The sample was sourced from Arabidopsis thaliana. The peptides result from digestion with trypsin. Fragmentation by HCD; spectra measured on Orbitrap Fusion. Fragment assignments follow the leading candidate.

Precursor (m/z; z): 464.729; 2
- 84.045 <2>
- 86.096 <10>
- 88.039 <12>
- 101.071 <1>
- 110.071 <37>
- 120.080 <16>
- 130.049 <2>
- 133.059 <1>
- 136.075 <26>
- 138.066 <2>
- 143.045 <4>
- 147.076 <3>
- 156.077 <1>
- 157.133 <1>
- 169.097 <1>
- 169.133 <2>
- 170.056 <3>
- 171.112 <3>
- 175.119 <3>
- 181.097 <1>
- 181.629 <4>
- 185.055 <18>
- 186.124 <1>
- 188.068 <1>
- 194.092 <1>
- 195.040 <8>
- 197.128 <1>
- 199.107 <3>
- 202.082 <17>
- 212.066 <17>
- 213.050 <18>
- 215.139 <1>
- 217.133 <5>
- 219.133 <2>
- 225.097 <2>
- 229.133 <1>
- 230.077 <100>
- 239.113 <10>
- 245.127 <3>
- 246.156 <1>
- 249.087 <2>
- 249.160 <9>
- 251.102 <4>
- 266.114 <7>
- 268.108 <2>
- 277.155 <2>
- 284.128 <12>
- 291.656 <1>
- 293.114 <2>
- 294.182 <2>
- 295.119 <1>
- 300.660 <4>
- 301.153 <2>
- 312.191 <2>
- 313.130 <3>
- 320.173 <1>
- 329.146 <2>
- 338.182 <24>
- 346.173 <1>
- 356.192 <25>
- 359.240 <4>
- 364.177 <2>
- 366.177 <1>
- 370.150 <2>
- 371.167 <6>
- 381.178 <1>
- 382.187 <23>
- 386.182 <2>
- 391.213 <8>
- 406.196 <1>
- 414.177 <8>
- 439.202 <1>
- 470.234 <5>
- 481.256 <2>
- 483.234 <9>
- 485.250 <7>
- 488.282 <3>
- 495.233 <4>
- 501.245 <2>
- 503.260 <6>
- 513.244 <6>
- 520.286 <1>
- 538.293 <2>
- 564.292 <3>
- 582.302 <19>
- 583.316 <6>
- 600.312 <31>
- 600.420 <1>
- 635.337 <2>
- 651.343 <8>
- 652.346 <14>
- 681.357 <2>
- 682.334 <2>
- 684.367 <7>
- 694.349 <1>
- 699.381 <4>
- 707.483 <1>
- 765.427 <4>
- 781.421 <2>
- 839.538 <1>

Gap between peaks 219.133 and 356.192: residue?
Here the gap is 137.059, a match for histidine (H) with its residue mass of 137.059.

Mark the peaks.
y2 +TV 219.133, y3 +H 356.192, y4 +F 503.260, y5 +P 600.312, y5^2 300.660, y6 +V 699.381, b2 +DN 230.077, b3 +V 329.146, y3-H2O 338.182, y4-H2O 485.250, y5-H2O 582.302, y5-H2O^2 291.656, b2-H2O 212.066, b2-NH3 213.050, a1 88.039, a2 202.082, a3 301.153, int. VP-CO 169.133, int. VP 197.128, int. PF-CO 217.133, int. HT 239.113, int. PF 245.127, int. PFH 382.187, int. FHT 386.182, int. VPFH 481.256, int. PFHT 483.234, Imm-H 110.071, Imm-F 120.080

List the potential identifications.
  DNVPFHTV (99%)

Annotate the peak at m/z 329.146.
The ion b3 gives the peak at m/z 329.146; it corresponds to the first 3 residues (DNV), charge 1+.

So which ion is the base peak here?
m/z 230.077, ion b2, the first 2 residues (DN), charge 1+.